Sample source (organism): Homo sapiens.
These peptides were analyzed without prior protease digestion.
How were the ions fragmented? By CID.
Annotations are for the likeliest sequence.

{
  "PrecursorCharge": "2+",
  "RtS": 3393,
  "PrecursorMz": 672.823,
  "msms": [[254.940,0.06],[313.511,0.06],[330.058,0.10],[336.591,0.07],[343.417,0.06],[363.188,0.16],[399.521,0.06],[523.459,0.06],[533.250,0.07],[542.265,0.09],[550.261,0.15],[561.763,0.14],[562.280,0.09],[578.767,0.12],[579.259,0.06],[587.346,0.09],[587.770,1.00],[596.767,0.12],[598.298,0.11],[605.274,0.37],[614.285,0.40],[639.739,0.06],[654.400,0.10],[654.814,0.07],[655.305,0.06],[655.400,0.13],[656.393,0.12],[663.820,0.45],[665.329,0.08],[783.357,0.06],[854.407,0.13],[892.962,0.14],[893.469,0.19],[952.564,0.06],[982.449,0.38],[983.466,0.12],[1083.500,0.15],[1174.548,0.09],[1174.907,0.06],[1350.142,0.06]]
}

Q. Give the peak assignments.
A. 363.188 [y4], 533.250 [b10-H2O++], 542.265 [b10++], 561.763 [b11-H2O++], 562.280 [y6], 578.767 [y11-H2O++], 579.259 [y11-NH3++], 587.770 [y11++], 605.274 [b12-H2O++], 614.285 [b12++], 663.820 [precursor-H2O++], 783.357 [b7], 854.407 [b8], 982.449 [b9], 1083.500 [b10], 1174.548 [y11]

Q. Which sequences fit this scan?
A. GLPDREDAQTGSV (prob. 0.99)

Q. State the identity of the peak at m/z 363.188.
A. The peak at m/z 363.188 comes from y4, that is, the last 4 residues (TGSV), charge 1+.

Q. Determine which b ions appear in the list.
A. b7, b8, b9, b10 and b12.

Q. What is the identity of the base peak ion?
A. The peak at m/z 587.770 comes from y11++, that is, the last 11 residues (PDREDAQTGSV), charge 2+.